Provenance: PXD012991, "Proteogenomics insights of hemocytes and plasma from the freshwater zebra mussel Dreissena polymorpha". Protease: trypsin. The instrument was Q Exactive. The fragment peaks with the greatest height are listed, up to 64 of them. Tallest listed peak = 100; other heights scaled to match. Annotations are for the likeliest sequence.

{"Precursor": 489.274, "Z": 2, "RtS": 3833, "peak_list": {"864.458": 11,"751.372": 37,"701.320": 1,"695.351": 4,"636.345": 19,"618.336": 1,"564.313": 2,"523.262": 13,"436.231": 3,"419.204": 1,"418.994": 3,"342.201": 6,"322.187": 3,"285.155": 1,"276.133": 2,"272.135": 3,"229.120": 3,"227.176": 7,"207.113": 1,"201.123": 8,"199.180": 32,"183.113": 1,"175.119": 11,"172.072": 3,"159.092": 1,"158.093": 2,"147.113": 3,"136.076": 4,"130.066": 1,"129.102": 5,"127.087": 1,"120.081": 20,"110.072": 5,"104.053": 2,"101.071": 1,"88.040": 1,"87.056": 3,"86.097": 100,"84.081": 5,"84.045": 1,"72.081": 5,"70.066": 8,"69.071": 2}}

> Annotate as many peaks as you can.
86.10: Imm-L/I
87.06: Imm-N
88.04: Imm-D
120.08: Imm-F
158.09: y1-NH3+
175.12: y1+
183.11: internal LS-H2O
199.18: a2+
201.12: internal LS
227.18: b2+
229.12: internal LD
272.14: y2-NH3+
342.20: b3+
419.20: y3-NH3+
436.23: y3+
523.26: y4+
618.34: y5-H2O+
636.35: y5+
751.37: y6+
864.46: y7+

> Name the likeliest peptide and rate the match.
- ILDLSFNR	95%

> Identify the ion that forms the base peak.
m/z: 86.097 | Ion: Imm-L/I | Description: the immonium ion of leucine or isoleucine

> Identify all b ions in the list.
b2 and b3.